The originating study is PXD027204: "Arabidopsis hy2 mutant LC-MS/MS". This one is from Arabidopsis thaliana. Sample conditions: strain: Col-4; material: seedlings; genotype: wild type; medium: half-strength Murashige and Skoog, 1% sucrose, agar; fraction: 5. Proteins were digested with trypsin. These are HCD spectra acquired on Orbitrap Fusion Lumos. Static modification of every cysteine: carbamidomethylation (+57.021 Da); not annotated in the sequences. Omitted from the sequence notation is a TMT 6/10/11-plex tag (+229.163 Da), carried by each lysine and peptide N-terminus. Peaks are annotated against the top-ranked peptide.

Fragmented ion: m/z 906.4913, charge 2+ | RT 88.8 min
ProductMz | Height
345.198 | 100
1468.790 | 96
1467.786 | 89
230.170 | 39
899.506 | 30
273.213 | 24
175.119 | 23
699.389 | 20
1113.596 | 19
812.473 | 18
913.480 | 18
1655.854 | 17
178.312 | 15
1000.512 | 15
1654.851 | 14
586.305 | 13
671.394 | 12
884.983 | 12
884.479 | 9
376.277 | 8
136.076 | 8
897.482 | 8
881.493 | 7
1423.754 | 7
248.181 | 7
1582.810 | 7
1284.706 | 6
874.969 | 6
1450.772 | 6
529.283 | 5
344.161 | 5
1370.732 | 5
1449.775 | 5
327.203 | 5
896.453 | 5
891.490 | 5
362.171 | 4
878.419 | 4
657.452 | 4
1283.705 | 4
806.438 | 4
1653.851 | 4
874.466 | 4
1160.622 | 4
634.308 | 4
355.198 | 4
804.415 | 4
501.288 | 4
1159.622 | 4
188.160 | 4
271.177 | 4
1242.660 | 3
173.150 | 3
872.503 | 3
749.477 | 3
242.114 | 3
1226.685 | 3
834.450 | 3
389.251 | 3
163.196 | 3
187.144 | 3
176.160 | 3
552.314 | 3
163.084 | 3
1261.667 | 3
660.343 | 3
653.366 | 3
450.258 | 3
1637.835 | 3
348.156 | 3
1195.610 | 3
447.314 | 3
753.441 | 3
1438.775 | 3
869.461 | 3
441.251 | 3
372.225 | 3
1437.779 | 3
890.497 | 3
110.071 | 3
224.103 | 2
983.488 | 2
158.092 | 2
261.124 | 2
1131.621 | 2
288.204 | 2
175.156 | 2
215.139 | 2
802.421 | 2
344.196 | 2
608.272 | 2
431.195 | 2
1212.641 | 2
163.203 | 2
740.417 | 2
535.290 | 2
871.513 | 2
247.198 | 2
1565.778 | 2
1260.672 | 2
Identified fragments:
y1 175.119
y2 288.204
y3 389.251
y4 552.314
y5 653.366
y7 913.480
y8 1000.512
y9 1113.596
y10 1226.685
y11 1283.705
y12 1370.732
y13 1467.786
b1 345.198
b3 529.283
b4 586.305
b5 699.389
b6 812.473
b7 899.506
b9 1159.622
b10 1260.672
y1-NH3 158.092
y2-NH3 271.177
y3-NH3 372.225
y4-NH3 535.290
y7-NH3 896.453
y8-NH3 983.488
y13-H2O 1449.775
y13-NH3 1450.772
b7-H2O 881.493
b10-H2O 1242.660
a3 501.288
a5 671.394
a7 871.513
a9 1131.621
prec-H2O++ 897.482
int(TL-CO) 187.144
int(TL) 215.139
int(PSG-H2O) 224.103
int(PSG) 242.114
int(PY) 261.124
int(PYT-H2O) 344.161
int(SPY) 348.156
int(PSGI) 355.198
int(PYT) 362.171
Y immonium 136.076
intact tag 230.170
b9 iso1 1160.622
b10 iso1 1261.667
y11 iso1 1284.706
y13 iso1 1468.790
Call: DPSGILSPYTYTLR
Estimated confidence: confident
PTMs: only the fixed ones; Elemental formula: C80[13C]4H131N18[15N]O25; Theoretical neutral mass: 1810.9668 Da; Precursor mass error: +0.7 ppm; Protein: Cinnamyl alcohol dehydrogenase 5 (CAD5, O49482); Protein's organism: Arabidopsis thaliana; Stretches of unproven order: P8-Y9